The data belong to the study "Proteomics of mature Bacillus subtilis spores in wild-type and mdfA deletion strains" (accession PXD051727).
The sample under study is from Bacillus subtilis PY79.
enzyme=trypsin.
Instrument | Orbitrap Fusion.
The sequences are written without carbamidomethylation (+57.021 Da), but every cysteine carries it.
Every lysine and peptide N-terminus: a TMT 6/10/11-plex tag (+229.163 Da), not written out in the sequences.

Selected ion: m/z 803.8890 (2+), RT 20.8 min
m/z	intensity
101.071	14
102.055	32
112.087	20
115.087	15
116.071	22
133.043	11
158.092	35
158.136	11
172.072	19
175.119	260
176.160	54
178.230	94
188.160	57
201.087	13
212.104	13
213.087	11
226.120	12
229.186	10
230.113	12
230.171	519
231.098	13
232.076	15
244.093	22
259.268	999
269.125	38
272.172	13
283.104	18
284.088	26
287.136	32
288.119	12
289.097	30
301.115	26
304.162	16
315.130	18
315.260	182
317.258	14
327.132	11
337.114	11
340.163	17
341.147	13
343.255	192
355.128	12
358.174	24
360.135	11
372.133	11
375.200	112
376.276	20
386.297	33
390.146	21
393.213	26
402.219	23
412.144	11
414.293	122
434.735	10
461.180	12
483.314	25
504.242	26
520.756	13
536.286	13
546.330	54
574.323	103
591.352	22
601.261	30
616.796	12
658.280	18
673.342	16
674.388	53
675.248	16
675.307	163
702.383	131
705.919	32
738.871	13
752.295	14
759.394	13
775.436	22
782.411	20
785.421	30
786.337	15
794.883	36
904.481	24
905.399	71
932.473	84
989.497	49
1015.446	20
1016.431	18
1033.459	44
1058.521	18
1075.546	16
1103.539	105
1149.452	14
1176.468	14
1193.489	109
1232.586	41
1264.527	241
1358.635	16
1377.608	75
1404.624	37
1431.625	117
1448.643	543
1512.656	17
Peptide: LACQTEGNEAER (almost certain)
Molecular formula: C61[13C]4H108N19[15N]O25S; Theoretical neutral mass: 1605.7620 Da; Precursor error: +0.9 ppm; Matched intensity: 57%; Protein: UPF0738 protein YjbL (yjbL, O31610); Species: Bacillus subtilis; Order not fixed by the main ion series: T5-E6
Ions assigned: 101.071 imm(Q); 102.055 imm(E); 112.087 imm(R-17); 133.043 imm(C(cam)); 158.092 y1-17; 172.072 internal GN; 175.119 y1; 201.087 internal EA; 212.104 internal QT-18; 213.087 internal TE-18; 230.113 internal QT; 230.171 whole tag; 231.098 internal TE; 232.076 internal AC; 244.093 internal NE; 283.104 internal EGN-18; 287.136 y2-17; 288.119 internal TEG; 289.097 internal CQ; 301.115 internal EGN; 304.162 y2; 315.130 internal NEA; 315.260 a1; 343.255 b1; 358.174 y3-17; 360.135 internal ACQ; 372.133 internal CQT-18; 375.200 y3; 386.297 a2; 390.146 internal CQT; 414.293 b2; 461.180 internal ACQT; 504.242 y4; 546.330 a3; 574.323 b3; 601.261 y5-17; 658.280 y6-17; 674.388 a4; 675.307 y6; 702.383 b4; 785.421 b5-18; 786.337 y7-18; 794.883 precursor-18^2+; 904.481 a6; 905.399 y8; 932.473 b6; 989.497 b7; 1015.446 y9-18; 1016.431 y9-17; 1033.459 y9; 1075.546 a8; 1103.539 b8; 1176.468 y10-17; 1193.489 y10; 1232.586 b9; 1264.527 y11